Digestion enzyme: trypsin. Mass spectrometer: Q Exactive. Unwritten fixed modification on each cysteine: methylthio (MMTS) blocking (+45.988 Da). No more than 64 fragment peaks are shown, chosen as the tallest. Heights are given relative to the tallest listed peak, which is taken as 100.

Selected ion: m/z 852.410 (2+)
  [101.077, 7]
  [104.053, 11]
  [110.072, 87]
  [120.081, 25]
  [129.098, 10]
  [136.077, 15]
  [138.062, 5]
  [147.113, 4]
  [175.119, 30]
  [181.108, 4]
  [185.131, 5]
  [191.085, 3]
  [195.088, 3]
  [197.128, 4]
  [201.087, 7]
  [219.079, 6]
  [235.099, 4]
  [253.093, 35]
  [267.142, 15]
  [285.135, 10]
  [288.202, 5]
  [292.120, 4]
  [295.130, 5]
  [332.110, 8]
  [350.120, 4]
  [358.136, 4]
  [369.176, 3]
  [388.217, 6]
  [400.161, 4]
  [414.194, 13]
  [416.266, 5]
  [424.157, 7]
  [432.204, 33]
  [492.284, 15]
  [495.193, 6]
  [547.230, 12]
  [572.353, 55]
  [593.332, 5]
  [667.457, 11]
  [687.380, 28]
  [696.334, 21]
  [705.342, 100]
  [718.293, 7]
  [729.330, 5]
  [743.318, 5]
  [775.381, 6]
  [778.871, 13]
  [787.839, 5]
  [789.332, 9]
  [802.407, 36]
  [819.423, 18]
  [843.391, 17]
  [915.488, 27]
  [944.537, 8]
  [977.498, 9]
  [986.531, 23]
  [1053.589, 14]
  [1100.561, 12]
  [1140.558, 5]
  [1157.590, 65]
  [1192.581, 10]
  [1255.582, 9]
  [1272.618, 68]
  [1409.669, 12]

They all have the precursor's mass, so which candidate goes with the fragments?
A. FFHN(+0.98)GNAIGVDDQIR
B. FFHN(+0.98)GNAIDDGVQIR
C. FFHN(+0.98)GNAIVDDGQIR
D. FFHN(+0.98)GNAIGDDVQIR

Answer: B

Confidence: confident
Annotation: 110.072 [imm H] | 120.081 [imm F] | 175.119 [y1+] | 253.093 [int HN(+0.98)] | 285.135 [int FH] | 288.202 [y2+] | 358.136 [int N(+0.98)GNA] | 400.161 [int FHN(+0.98)] | 414.194 [b3-H2O+] | 416.266 [y3+] | 424.157 [int HN(+0.98)GN] | 432.204 [b3+] | 547.230 [b4+] | 572.353 [y5+] | 687.380 [y6+] | 696.334 [y13-H2O++] | 705.342 [y13++] | 718.293 [b6+] | 778.871 [y14++] | 789.332 [b7+] | 802.407 [y7+] | 915.488 [y8+] | 986.531 [y9+] | 1100.561 [y10+] | 1140.558 [y11-NH3+] | 1157.590 [y11+] | 1255.582 [y12-NH3+] | 1272.618 [y12+] | 1409.669 [y13+]